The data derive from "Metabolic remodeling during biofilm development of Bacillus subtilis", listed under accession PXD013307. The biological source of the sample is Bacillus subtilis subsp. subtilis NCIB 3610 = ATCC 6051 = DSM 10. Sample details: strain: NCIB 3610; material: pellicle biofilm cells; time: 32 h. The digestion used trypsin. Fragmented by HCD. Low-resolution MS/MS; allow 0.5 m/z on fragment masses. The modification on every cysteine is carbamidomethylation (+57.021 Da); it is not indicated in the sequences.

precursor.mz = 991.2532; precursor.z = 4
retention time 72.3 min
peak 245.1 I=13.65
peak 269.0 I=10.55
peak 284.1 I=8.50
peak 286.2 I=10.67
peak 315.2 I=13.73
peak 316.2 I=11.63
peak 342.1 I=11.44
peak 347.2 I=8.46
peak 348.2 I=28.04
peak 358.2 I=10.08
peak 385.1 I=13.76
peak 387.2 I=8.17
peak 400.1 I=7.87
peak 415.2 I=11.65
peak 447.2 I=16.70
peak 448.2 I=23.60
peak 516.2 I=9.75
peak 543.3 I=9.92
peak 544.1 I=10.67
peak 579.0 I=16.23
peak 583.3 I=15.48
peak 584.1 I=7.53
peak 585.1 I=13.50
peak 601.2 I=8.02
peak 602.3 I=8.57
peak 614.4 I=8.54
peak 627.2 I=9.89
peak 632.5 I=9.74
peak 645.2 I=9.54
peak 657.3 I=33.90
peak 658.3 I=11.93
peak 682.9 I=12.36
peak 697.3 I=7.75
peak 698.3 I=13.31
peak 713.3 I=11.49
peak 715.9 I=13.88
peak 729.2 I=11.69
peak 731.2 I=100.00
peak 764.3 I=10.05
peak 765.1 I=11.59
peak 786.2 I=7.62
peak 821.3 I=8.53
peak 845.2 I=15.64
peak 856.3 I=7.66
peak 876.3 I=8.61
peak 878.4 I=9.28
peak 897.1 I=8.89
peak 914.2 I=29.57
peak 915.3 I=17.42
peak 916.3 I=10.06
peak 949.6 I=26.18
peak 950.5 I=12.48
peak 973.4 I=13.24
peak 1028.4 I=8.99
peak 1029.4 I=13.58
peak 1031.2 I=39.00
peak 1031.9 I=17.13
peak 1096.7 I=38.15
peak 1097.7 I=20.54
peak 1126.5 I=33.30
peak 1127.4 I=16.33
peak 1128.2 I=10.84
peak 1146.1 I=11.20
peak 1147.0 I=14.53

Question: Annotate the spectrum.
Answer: b3 286.2 | y4 348.2 | a4 387.2 | b4 415.2 | y5 447.2 | y6-NH3 or b11 2+ 543.3 | b6 601.2 | y13 2+ 632.5 | y7 657.3 | y7 13C 658.3 | y14 2+ 682.9 | b7 729.2 | y20 3+ 731.2 | y15 2+ or y21 3+ 764.3 | b8 786.2 | y18 2+ 949.6 | b10 1028.4 | y11 1029.4 | y19 2+ 1031.2 | y20 2+ 1096.7 | y12 1126.5 | y12 13C 1127.4 | y21 2+ 1146.1

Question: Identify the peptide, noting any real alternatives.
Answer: {"TALESVQGEIGAASLDEVMYAWLYTHPAGIMPIVGSGK": "confident, 99%"}

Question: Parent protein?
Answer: Uncharacterized oxidoreductase YcsN (ycsN, P42972), residues 230 to 267.